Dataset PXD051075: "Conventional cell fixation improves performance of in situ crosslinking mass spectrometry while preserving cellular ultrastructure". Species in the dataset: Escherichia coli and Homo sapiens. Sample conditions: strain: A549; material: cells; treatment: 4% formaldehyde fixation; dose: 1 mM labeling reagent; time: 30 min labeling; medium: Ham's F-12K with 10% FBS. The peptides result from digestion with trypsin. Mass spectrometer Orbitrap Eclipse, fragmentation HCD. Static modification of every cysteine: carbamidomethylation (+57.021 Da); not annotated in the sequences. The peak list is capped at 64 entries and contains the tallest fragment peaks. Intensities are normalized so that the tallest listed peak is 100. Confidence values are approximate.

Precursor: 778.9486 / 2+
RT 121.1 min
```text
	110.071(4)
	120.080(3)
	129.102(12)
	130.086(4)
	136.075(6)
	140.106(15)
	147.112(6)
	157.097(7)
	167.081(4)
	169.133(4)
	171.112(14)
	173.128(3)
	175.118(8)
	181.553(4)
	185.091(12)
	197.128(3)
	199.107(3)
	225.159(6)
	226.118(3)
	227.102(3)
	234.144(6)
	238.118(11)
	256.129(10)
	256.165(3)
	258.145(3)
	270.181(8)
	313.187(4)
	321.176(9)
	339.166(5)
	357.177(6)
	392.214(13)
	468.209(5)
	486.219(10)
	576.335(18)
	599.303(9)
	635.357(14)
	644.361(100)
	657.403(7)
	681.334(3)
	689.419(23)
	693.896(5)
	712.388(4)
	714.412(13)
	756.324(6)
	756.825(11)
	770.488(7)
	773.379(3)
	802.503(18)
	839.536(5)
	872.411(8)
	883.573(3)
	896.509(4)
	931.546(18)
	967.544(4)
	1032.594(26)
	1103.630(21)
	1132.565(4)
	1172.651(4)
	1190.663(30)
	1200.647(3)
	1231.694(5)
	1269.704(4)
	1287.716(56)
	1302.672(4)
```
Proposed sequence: IGVPSATEIIK(+56.03)ASSK (very likely, 90%)
Modified residues: propionylation on K11
Elemental formula: C69H121N17O23
Calculated monoisotopic mass: 1555.8821 Da
Explained intensity: 74%
Organism: Homo sapiens
Residues whose order the peaks leave open: I1-G2
Fragment assignments:
```text
	110.071(4) (unassigned)
	120.080(3) (unassigned)
	129.102(12) (y1-H2O)
	130.086(4) (y1-NH3)
	136.075(6) (unassigned)
	140.106(15) (unassigned)
	147.112(6) (y1)
	157.097(7) (GV internal)
	167.081(4) (PS-H2O internal)
	169.133(4) (VP-CO internal)
	171.112(14) (b2)
	173.128(3) (unassigned)
	175.118(8) (unassigned)
	181.553(4) (unassigned)
	185.091(12) (PS internal)
	197.128(3) (VP internal)
	199.107(3) (unassigned)
	225.159(6) (unassigned)
	226.118(3) (unassigned)
	227.102(3) (unassigned)
	234.144(6) (y2)
	238.118(11) (PSA-H2O internal)
	256.129(10) (PSA internal)
	256.165(3) (K(+56.03)A internal)
	258.145(3) (unassigned)
	270.181(8) (b3)
	313.187(4) (unassigned)
	321.176(9) (y3)
	339.166(5) (unassigned)
	357.177(6) (PSAT internal)
	392.214(13) (y4)
	468.209(5) (unassigned)
	486.219(10) (PSATE internal)
	576.335(18) (y5)
	599.303(9) (PSATEI internal)
	635.357(14) (y12-H2O 2+)
	644.361(100) (y12 2+)
	657.403(7) (unassigned)
	681.334(3) (unassigned)
	689.419(23) (y6)
	693.896(5) (y13 2+)
	712.388(4) (unassigned)
	714.412(13) (unassigned)
	756.324(6) (unassigned)
	756.825(11) (unassigned)
	770.488(7) (unassigned)
	773.379(3) (unassigned)
	802.503(18) (y7)
	839.536(5) (unassigned)
	872.411(8) (unassigned)
	883.573(3) (unassigned)
	896.509(4) (unassigned)
	931.546(18) (y8)
	967.544(4) (unassigned)
	1032.594(26) (y9)
	1103.630(21) (y10)
	1132.565(4) (unassigned)
	1172.651(4) (y11-H2O)
	1190.663(30) (y11)
	1200.647(3) (unassigned)
	1231.694(5) (unassigned)
	1269.704(4) (y12-H2O)
	1287.716(56) (y12)
	1302.672(4) (unassigned)
```